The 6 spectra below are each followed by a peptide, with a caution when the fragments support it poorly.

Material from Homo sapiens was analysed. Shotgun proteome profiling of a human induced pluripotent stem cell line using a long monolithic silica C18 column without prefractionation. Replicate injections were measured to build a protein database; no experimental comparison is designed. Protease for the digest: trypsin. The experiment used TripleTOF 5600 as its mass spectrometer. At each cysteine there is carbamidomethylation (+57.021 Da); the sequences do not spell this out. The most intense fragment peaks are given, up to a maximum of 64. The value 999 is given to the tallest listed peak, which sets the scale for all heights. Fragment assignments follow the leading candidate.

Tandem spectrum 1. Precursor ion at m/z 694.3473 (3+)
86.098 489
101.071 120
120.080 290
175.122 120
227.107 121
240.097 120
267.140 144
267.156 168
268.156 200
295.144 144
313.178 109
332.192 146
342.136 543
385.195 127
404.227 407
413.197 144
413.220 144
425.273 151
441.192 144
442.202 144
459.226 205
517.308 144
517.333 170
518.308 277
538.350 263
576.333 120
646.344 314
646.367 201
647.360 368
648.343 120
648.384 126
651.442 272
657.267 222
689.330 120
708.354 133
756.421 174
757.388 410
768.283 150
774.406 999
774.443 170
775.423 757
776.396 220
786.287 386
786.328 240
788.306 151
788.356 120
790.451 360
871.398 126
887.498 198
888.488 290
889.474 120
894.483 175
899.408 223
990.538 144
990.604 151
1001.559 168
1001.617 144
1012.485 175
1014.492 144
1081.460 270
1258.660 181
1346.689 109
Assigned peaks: -
Best candidate: no confident match

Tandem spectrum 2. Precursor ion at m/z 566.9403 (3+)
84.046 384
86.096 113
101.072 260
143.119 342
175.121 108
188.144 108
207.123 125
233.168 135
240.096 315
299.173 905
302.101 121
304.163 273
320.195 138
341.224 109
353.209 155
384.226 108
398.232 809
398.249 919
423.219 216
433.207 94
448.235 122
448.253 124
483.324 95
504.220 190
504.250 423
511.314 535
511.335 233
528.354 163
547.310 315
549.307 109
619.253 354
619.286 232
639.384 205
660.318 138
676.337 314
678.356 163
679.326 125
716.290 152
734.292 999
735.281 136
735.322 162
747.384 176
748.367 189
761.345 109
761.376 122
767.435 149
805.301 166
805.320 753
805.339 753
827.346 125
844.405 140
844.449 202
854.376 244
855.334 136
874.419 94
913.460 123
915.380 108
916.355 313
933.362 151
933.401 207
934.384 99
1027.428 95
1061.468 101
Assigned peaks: -
Best candidate: unassigned

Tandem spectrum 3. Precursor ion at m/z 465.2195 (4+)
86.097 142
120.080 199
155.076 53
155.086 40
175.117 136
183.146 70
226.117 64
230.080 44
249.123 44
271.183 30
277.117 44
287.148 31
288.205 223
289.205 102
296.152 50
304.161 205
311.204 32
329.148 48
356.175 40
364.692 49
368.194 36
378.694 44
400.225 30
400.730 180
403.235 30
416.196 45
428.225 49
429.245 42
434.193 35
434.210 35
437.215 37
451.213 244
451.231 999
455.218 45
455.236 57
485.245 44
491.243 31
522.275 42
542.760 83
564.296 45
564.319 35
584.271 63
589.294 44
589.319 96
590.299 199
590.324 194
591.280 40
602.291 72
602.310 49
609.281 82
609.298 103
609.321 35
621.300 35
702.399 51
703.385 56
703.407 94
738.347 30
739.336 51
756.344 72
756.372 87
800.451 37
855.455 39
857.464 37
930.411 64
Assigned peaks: -
Best candidate: not identified

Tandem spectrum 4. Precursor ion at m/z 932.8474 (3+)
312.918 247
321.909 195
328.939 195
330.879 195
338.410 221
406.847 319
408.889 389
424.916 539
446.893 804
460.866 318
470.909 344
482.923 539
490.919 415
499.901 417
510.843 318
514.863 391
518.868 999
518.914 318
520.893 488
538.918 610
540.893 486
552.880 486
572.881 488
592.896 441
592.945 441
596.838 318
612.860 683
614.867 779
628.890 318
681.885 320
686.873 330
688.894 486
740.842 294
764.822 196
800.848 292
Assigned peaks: -
Best candidate: unidentified

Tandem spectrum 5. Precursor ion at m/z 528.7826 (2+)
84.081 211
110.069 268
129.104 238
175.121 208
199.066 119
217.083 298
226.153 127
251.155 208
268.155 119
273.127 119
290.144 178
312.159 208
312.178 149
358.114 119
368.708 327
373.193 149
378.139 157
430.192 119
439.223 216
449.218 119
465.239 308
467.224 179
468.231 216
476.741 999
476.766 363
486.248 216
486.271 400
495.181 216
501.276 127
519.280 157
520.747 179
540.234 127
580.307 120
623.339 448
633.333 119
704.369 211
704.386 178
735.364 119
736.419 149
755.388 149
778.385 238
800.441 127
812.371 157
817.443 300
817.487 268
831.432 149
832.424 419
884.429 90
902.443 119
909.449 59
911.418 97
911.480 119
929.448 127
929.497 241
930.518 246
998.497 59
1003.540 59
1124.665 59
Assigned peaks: -
Best candidate: no confident match

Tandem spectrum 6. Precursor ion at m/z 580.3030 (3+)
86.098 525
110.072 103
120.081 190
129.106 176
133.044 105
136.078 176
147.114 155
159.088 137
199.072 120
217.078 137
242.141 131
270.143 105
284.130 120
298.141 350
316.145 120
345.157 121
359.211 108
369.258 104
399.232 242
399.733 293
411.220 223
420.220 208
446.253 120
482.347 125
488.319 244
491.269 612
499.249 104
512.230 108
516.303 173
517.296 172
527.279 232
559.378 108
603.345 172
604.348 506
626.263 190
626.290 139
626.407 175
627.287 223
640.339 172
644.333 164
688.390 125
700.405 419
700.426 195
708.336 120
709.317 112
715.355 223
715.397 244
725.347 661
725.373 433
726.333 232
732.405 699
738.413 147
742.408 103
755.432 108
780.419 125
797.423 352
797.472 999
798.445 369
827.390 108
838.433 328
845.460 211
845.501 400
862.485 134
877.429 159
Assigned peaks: -
Best candidate: unidentified